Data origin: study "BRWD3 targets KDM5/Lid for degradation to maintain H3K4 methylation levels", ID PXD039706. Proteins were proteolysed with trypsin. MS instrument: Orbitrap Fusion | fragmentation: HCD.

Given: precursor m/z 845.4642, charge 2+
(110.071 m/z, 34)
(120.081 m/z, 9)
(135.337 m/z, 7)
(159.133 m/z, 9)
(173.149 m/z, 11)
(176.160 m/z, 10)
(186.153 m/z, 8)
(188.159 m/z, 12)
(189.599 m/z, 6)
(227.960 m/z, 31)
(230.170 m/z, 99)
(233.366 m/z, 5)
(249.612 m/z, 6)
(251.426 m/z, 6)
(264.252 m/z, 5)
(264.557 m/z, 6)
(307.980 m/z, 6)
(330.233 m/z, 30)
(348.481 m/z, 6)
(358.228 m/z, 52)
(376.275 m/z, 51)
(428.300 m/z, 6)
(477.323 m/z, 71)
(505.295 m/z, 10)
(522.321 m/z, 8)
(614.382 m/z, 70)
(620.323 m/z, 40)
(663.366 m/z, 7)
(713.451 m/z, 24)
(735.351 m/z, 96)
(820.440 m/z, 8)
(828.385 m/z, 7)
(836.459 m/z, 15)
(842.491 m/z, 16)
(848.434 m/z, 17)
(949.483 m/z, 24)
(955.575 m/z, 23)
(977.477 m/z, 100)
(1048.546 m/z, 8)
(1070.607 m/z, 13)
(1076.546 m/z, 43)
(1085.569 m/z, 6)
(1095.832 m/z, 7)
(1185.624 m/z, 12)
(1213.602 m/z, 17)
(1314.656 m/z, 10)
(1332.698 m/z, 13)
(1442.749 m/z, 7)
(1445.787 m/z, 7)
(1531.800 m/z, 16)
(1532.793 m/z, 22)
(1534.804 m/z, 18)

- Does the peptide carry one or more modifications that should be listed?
  Yes. Modification(s): a TMT 6/10/11-plex tag on the N-terminus and a TMT 6/10/11-plex tag on K10.

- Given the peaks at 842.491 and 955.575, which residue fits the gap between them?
  Measured gap 113.084 versus residue mass 113.084: a match to leucine or isoleucine (L/I).

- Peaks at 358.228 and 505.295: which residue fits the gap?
  The residue matching the gap of 147.067 is phenylalanine (F), residue mass 147.068.

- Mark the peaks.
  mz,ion
376.275,y1 +K(tmt)
477.323,y2 +T
614.382,y3 +H
713.451,y4 +V
842.491,y5 +E
955.575,y6 +L
1070.607,y7 +D
1185.624,y8 +D
1332.698,y9 +F
358.228,b1 +(tmt)-Q
505.295,b2 +F
620.323,b3 +D
735.351,b4 +D
848.434,b5 +L
977.477,b6 +E
1076.546,b7 +V
1213.602,b8 +H
1314.656,b9 +T
330.233,a1
820.440,a5
949.483,a6
1048.546,a7
836.459,prec-H2O++
110.071,Imm-H
120.081,Imm-F
230.170,cleaved tag

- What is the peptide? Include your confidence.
  (tmt)-QFDDLEVHTK(tmt)
Confidence: high, 99%
Could also be: none

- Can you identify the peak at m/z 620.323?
  The peak at m/z 620.323 comes from b3, that is, the first 3 residues (QFD), charge 1+.

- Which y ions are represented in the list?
  y1, y2, y3, y4, y5, y6, y7, y8 and y9.

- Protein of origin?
  Spectrin beta chain (beta-Spec, Q00963), residues 1361 to 1370; number of other genes with the same peptide: 1.

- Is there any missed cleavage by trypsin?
  No missed cleavages.